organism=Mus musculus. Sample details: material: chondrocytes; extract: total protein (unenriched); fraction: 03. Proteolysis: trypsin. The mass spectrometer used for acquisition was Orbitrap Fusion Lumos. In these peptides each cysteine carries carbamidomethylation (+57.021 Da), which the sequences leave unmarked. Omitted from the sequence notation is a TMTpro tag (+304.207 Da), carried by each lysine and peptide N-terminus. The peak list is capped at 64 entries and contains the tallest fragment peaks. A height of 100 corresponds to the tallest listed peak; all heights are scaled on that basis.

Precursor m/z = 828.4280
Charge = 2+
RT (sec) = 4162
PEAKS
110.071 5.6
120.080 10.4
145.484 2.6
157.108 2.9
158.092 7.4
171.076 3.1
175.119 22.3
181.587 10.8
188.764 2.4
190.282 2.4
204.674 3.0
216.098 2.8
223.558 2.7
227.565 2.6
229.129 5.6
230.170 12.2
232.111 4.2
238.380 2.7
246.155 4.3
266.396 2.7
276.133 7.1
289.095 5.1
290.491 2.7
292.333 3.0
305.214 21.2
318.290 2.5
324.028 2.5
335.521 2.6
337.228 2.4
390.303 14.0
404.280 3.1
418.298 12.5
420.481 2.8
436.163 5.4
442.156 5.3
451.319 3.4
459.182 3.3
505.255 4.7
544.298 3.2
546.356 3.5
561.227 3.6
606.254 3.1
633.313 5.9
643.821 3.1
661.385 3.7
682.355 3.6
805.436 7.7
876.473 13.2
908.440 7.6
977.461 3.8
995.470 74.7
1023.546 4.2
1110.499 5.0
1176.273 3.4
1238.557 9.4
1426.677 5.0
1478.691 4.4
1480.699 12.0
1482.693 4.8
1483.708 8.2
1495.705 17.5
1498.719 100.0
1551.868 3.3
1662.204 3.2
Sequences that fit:
1. LQDSGAFQCVAR (secure, 99%)
Elemental formula: C64[13C]7H115N19[15N]2O22S
Monoisotopic mass: 1654.8422 Da
Error: -0.4 ppm
Cleavages seen: 10 of 11
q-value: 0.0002
Protein: Inactive tyrosine-protein kinase 7 (Ptk7, Q8BKG3)
Measured neutral mass: 1654.841 Da
Residues whose order the peaks leave open: C9-V10
Assigned peaks:
- Imm-F, 120.080
- y1-H2O, 157.108
- y1-NH3, 158.092
- y1, 175.119
- SGA internal, 216.098
- y2-NH3, 229.129
- y2, 246.155
- FQ internal, 276.133
- QC internal, 289.095
- cleaved tag, 305.214
- a1, 390.303
- b1, 418.298
- FQC internal, 436.163
- y4, 505.255
- b2, 546.356
- y5, 633.313
- b3, 661.385
- b5, 805.436
- b6, 876.473
- y8, 908.440
- y9-H2O, 977.461
- y9, 995.470
- b7, 1023.546
- y10, 1110.499
- y11, 1238.557